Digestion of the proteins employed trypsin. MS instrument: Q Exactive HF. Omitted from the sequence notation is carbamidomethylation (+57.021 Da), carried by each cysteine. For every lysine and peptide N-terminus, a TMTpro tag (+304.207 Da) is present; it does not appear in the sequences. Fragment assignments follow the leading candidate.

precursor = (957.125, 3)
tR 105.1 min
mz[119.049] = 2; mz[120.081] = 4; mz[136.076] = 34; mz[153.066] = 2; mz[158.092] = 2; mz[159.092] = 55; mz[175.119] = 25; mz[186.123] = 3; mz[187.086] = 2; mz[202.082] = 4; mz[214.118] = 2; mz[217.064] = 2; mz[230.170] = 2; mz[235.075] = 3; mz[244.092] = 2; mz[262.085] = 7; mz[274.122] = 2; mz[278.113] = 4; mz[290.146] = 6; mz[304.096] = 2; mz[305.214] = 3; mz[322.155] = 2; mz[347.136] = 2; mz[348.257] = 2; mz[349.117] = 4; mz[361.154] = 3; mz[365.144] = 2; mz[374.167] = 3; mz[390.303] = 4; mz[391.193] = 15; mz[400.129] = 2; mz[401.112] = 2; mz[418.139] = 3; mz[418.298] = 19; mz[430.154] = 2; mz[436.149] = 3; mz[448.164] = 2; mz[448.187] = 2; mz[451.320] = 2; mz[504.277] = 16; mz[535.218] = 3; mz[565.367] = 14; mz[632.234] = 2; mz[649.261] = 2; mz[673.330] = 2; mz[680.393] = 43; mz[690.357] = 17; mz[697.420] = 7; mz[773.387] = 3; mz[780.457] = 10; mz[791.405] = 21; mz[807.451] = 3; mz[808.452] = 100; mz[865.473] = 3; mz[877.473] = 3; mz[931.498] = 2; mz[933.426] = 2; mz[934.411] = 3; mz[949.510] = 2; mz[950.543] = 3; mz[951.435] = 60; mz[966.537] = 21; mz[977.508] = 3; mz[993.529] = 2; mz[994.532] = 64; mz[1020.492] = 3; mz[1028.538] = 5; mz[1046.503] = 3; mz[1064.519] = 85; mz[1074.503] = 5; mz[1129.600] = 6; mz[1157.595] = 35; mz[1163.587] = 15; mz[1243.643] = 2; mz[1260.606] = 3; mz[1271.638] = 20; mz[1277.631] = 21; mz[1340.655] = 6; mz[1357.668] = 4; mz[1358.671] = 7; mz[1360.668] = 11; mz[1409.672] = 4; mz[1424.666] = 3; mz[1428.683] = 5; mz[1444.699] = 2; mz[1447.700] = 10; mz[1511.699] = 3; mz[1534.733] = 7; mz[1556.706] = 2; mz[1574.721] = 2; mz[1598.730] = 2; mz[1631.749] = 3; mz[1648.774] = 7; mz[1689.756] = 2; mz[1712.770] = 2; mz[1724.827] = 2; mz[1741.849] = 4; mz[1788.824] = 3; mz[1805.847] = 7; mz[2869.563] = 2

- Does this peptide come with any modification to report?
  Yes. Modification entry: oxidation on M10.

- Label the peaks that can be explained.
  y1 +R (175.119), y2 +D (290.146), y3 +T (391.193), y4 +L (504.277), y5 +W (690.357), y6 +T (791.405), y7 +C (951.435), y8 +I (1064.519), y9 +V (1163.587), y10 +N (1277.631), y11 +M[Oxidation] (1424.666), y12 +S (1511.699), y13 +S (1598.730), y14 +N (1712.770), b1 +L (418.298), b2 +F (565.367), b3 +D (680.393), b4 +Q (808.452), b5 +W (994.532), b6 +Y (1157.595), b7 +N (1271.638), b8 +S (1358.671), b12 (1805.847), y1-NH3 (158.092), y3-NH3 (374.167), y5-NH3 (673.330), y6-H2O (773.387), y7-H2O (933.426), y7-NH3 (934.411), y8-H2O (1046.503), y10-NH3 (1260.606), y11-CH4SO (1360.668), y12-CH4SO (1447.700), y13-CH4SO (1534.733), y14-CH4SO (1648.774), b5-NH3 (977.508), b8-H2O (1340.655), b9-NH3 (1428.683), b10-H2O (1574.721), b11-NH3 (1689.756), b12-CH4SO (1741.849), b12-NH3 (1788.824), a1 (390.303), a4 (780.457), a5 (966.537), a6 (1129.600), a7 (1243.643), internal NV-CO (186.123), internal NS (202.082), internal NV (214.118), internal SM[Oxidation]-H2O (217.064), internal SM[Oxidation] (235.075), internal DQ (244.092), internal M[Oxidation]N (262.085), internal IC (274.122), internal YN (278.113), internal YNS-H2O (347.136), internal SM[Oxidation]N (349.117), internal M[Oxidation]NV (361.154), internal YNS (365.144), internal CTW-H2O (430.154), internal NSSM[Oxidation] (436.149), internal CTW (448.164), internal SM[Oxidation]NV (448.187), imm F (120.081), imm Y (136.076), imm W (159.092), intact tag (305.214)

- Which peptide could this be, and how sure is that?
  LFDQWYNSSM[Oxidation]NVICTWLTDR (99%)